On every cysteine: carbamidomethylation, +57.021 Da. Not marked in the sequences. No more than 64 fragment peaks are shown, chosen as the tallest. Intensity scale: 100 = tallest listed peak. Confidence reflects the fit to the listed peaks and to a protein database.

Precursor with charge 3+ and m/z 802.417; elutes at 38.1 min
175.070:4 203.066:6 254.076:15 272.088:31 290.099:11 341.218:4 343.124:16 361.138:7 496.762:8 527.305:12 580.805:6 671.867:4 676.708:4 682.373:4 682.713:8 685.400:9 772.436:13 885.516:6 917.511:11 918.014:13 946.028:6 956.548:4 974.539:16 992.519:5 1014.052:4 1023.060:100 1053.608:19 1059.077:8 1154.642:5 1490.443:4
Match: DSSAPGGPPERTVTPALSSNVLPR (confidence 99%)
Modified residues: none
Chemical formula: C102H169N31O36
Theoretical neutral mass: 2404.2347 Da
Matched intensity: 80%
Cleavages seen: 12 of 23
Order taken from the database: D1-S2, P8-V13, S19-R24
Ion assignments:
y(20) 2+ 1023.060
b(3)-H2O 272.088
y(10) 1053.608
y(19) 2+ 974.539
b(4)-H2O 343.124
y(17) 2+ isotope 918.014
y(7) 772.436
y(10) 2+ 527.305
b(3) 290.099
y(17) 2+ 917.511
y(6) 685.400
b(4) 361.138
y(18) 2+ 946.028
y(8) 885.516
b(2) 203.066
y(11) 1154.642
y(20)-H2O 2+ 1014.052
y(9) 956.548
a(2) 175.070

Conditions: The biological material was derived from Homo sapiens. Cleavage enzyme: trypsin. The spectra were recorded with HCD fragmentation.